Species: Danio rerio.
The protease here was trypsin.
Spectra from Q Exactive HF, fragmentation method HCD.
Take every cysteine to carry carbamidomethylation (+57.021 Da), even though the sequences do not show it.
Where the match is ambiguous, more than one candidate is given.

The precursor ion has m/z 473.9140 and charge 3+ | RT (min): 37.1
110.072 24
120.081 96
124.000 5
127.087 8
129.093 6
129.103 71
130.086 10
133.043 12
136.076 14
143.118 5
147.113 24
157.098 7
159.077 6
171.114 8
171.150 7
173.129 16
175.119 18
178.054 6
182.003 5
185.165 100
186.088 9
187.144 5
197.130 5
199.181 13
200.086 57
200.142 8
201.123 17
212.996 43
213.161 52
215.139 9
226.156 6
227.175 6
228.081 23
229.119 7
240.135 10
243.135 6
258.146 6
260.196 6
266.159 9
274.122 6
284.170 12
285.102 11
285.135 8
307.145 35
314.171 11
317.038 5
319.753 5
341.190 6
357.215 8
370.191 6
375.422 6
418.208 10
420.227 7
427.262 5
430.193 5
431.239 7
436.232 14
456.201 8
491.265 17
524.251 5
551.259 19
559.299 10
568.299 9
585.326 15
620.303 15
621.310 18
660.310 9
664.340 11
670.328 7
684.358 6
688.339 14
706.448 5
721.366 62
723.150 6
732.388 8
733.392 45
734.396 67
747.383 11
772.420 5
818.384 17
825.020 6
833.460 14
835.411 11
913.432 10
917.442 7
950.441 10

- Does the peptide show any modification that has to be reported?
  No.

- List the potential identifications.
    KEVLDFEQFHK (prob. 0.99)

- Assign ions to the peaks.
  110.072 imm(H), 120.081 imm(F), 129.103 y(1)-18, 130.086 y(1)-17, 147.113 y(1), 240.135 b(2)-18, 258.146 b(2), 266.159 y(2)-18, 284.170 y(2), 357.215 b(3), 418.208 y(6)^2, 431.239 y(3), 559.299 y(4), 568.299 b(5)-17, 585.326 b(5), 670.328 y(5)-18, 688.339 y(5), 732.388 b(6), 818.384 y(6)-17, 835.411 y(6), 950.441 y(7)

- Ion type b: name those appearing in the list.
  b2, b3, b5 and b6.

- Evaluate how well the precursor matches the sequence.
  Calculated m/z: 473.9137; error: +0.5 ppm.